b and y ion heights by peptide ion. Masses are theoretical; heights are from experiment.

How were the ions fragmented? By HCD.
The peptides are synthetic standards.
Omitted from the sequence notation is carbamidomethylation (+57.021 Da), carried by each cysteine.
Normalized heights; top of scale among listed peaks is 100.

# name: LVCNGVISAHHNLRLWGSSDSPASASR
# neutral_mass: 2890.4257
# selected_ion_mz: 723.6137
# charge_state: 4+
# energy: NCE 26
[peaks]
    175.119	5 "y1+"
    213.160	39 "b2+"
    294.659	10 "y6++"
    338.175	2 "y7++"
    373.190	10 "b3+"
    420.220	8 "y4+"
    491.257	4 "y5+"
    544.255	3 "b5+"
    588.310	11 "y6+"
    614.306	4 "y17+++"
    659.993	4 "y18+++"
    672.351	4 "b18+++"
    675.342	10 "y7+"
    712.682	8 "y20+++"
    750.377	16 "y21+++"
    783.400	7 "y22+++"
    790.369	3 "y8+"
    802.407	18 "y23+++"
    840.421	31 "y24+++"
    852.427	6 "y16++"
    877.435	4 "b25+++"
    893.765	100 "y25+++"
    920.956	9 "y17++"
    926.788	15 "y26+++"
    989.486	6 "y18++"
    1068.520	6 "y20++"
    1125.062	5 "y21++"

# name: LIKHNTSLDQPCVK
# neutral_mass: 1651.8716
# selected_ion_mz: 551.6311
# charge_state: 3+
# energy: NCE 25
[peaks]
    147.113	19 "y1+"
    227.175	21 "b2+"
    246.181	4 "y2+"
    252.136	3 "y4++"
    303.690	9 "b5++"
    354.214	32 "b6++"
    373.679	6 "y6++"
    397.730	37 "b7++"
    430.221	5 "y7++"
    454.272	54 "b8++"
    492.329	3 "b4+"
    503.265	96 "y4+"
    511.785	59 "b9++"
    524.261	7 "y9++"
    575.814	47 "b10++"
    606.372	4 "b5+"
    631.323	31 "y5+"
    649.812	17 "y11++"
    704.356	6 "b12++"
    707.420	5 "b6+"
    713.859	100 "y12++"
    746.350	81 "y6+"
    753.890	10 "b13++"
    770.401	26 "y13++"
    794.452	11 "b7+"
    859.434	36 "y7+"
    907.536	5 "b8+"
    946.466	28 "y8+"

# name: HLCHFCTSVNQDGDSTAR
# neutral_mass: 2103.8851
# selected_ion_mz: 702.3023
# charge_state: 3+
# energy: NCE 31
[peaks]
    175.119	20 "y1+"
    246.156	5 "y2+"
    251.150	21 "b2+"
    274.624	6 "b4++"
    348.158	7 "b5++"
    411.181	9 "b3+"
    428.173	44 "b6++"
    434.236	38 "y4+"
    478.697	10 "b7++"
    482.210	6 "y9++"
    522.213	40 "b8++"
    548.240	29 "b4+"
    571.747	10 "b9++"
    606.284	72 "y6+"
    628.769	24 "b10++"
    692.798	21 "b11++"
    695.308	19 "b5+"
    721.311	94 "y7+"
    849.370	51 "y8+"
    855.339	10 "b6+"
    963.413	100 "y9+"
    1062.481	9 "y10+"
    1149.513	11 "y11+"

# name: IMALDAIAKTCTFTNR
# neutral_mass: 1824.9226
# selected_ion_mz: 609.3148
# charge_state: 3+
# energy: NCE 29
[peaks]
    175.119	9 "y1+"
    245.132	22 "b2+"
    289.162	3 "y2+"
    316.169	15 "b3+"
    390.210	2 "y3+"
    429.253	4 "b4+"
    514.253	8 "y8++"
    544.280	4 "b5+"
    549.772	12 "y9++"
    606.314	11 "y10++"
    615.317	4 "b6+"
    641.832	16 "y11++"
    699.346	32 "y12++"
    755.888	29 "y13++"
    791.406	100 "y14++"
    799.438	7 "b8+"
    856.927	37 "y15++"
    899.404	14 "y7+"
    1027.499	9 "y8+"
    1098.536	15 "y9+"

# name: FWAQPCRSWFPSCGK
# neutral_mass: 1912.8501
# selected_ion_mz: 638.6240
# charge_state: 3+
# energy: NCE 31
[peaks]
    147.113	24 "y1+"
    204.134	15 "y2+"
    334.155	78 "b2+"
    364.165	15 "y3+"
    405.192	19 "b3+"
    451.197	7 "y4+"
    548.250	79 "y5+"
    691.311	92 "y11++"
    695.318	16 "y6+"
    755.340	7 "y12++"
    790.858	100 "y13++"
    883.898	8 "y14++"
    884.380	27 "b14++"
    1033.467	32 "b8+"
    1219.547	7 "b9+"
    1381.614	6 "y11+"

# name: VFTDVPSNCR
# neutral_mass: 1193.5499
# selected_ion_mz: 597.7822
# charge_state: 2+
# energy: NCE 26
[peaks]
    175.119	3 "y1+"
    247.144	21 "b2+"
    317.142	3 "y5++"
    348.192	4 "b3+"
    366.677	2 "y6++"
    463.219	17 "b4+"
    474.714	1 "y8++"
    536.225	3 "y4+"
    548.248	1 "y9++"
    562.287	7 "b5+"
    633.277	100 "y5+"
    732.346	13 "y6+"
    847.373	14 "y7+"
    948.420	38 "y8+"
    1095.489	2 "y9+"

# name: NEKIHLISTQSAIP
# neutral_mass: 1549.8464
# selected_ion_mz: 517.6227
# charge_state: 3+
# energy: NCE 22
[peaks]
    116.071	82 "y1+"
    229.155	5 "y2+"
    244.093	4 "b2+"
    424.753	1 "b7++"
    485.272	1 "b4+"
    582.822	5 "b10++"
    622.331	1 "b5+"
    626.338	16 "b11++"
    661.857	100 "b12++"
    718.399	66 "b13++"
    718.909	48 "y13++"
    848.499	3 "b7+"
    1322.706	2 "b12+"

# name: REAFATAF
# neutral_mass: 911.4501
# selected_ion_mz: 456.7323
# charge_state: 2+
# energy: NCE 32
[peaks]
    166.086	100 "y1+"
    237.123	20 "y2+"
    286.151	2 "b2+"
    338.674	2 "b6++"
    357.188	9 "b3+"
    504.257	25 "b4+"
    575.294	30 "b5+"
    676.341	48 "b6+"
    747.378	44 "b7+"

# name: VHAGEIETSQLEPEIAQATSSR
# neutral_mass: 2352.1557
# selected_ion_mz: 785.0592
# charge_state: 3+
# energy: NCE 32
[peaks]
    175.119	4 "y1+"
    237.135	9 "b2+"
    262.151	2 "y2+"
    304.164	2 "b6++"
    308.172	2 "b3+"
    349.183	6 "y3+"
    365.193	1 "b4+"
    368.685	7 "b7++"
    419.209	12 "b8++"
    450.231	10 "y4+"
    462.725	3 "b9++"
    494.236	14 "b5+"
    521.268	17 "y5+"
    526.754	2 "b10++"
    530.275	26 "y10++"
    583.296	6 "b11++"
    607.320	19 "b6+"
    649.326	16 "y6+"
    651.338	1 "y12++"
    696.344	1 "b13++"
    720.363	30 "y7+"
    736.362	28 "b7+"
    809.408	1 "y15++"
    833.448	17 "y8+"
    837.410	12 "b8+"
    924.442	6 "b9+"
    962.490	7 "y9+"
    1052.501	21 "b10+"
    1059.543	100 "y10+"
    1165.585	6 "b11+"
    1188.585	15 "y11+"
    1294.627	16 "b12+"
    1301.670	5 "y12+"

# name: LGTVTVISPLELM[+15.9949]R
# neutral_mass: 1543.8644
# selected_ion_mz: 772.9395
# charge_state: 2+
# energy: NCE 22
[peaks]
    175.119	2 "y1+"
    272.160	7 "b3+"
    322.154	2 "y2+"
    371.229	10 "b4+"
    435.238	3 "y3+"
    472.277	10 "b5+"
    564.281	3 "y4+"
    571.345	28 "b6+"
    587.829	1 "y10++"
    637.363	3 "y11++"
    677.365	1 "y5+"
    684.429	17 "b7+"
    687.887	1 "y12++"
    771.461	7 "b8+"
    774.418	50 "y6+"
    861.450	94 "y7+"
    974.534	100 "y8+"
    1073.602	26 "y9+"
    1110.641	3 "b11+"
    1174.650	43 "y10+"
    1273.718	2 "y11+"
    1370.760	1 "b13+"

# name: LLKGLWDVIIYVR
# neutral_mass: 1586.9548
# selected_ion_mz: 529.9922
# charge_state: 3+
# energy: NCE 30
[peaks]
    175.119	13 "y1+"
    227.175	13 "b2+"
    274.187	8 "y2+"
    275.671	6 "y4++"
    413.745	9 "b7++"
    437.251	63 "y3+"
    525.376	6 "b5+"
    550.335	100 "y4+"
    663.419	62 "y5+"
    762.487	10 "y6+"
    826.482	40 "b7+"
    925.551	37 "b8+"
    1038.635	7 "b9+"

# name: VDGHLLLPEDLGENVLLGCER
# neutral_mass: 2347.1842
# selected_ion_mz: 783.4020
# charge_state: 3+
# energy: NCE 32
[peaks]
    175.119	9 "y1+"
    215.103	1 "b2+"
    304.162	4 "y2+"
    317.652	1 "y5++"
    374.195	1 "y6++"
    409.183	7 "b4+"
    423.248	1 "b8++"
    464.192	8 "y3+"
    487.769	1 "b9++"
    521.214	92 "y4+"
    522.267	10 "b5+"
    545.282	11 "b10++"
    601.824	4 "b11++"
    630.324	7 "y11++"
    630.335	7 "b12++"
    634.298	75 "y5+"
    635.351	36 "b6+"
    694.856	7 "b13++"
    747.382	100 "y6+"
    748.435	87 "b7+"
    751.878	8 "b14++"
    800.885	3 "y14++"
    801.412	14 "b15++"
    845.488	1 "b8+"
    846.450	17 "y7+"
    857.427	1 "y15++"
    857.954	1 "b16++"
    960.493	21 "y8+"
    974.531	3 "b9+"
    1089.536	21 "y9+"
    1089.557	21 "b10+"
    1146.557	18 "y10+"
    1202.642	7 "b11+"
    1259.641	6 "y11+"
    1259.663	6 "b12+"
    1374.668	2 "y12+"
    1388.706	4 "b13+"
    1502.749	3 "b14+"
    1601.817	1 "b15+"

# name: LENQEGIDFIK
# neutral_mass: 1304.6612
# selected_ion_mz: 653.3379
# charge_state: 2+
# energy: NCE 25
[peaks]
    147.113	23 "y1+"
    243.134	77 "b2+"
    260.197	12 "y2+"
    357.177	17 "b3+"
    407.265	14 "y3+"
    475.253	3 "y8++"
    485.235	13 "b4+"
    522.292	33 "y4+"
    532.275	46 "y9++"
    596.796	8 "y10++"
    614.278	16 "b5+"
    635.376	7 "y5+"
    671.299	3 "b6+"
    692.398	71 "y6+"
    784.384	4 "b7+"
    821.440	62 "y7+"
    899.411	5 "b8+"
    949.499	22 "y8+"
    1063.542	100 "y9+"
    1159.563	5 "b10+"
    1192.584	13 "y10+"

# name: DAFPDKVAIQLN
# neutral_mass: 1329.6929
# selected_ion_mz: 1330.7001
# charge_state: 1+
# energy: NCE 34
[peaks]
    133.061	2 "y1+"
    187.071	6 "b2+"
    246.145	1 "y2+"
    334.140	24 "b3+"
    374.203	3 "y3+"
    431.193	6 "b4+"
    546.219	3 "b5+"
    558.325	1 "y5+"
    674.314	16 "b6+"
    773.383	100 "b7+"
    785.488	8 "y7+"
    844.420	74 "b8+"
    957.504	29 "b9+"
    997.568	16 "y9+"
    1085.563	12 "b10+"
    1144.636	3 "y10+"
    1198.647	9 "b11+"
    1215.673	3 "y11+"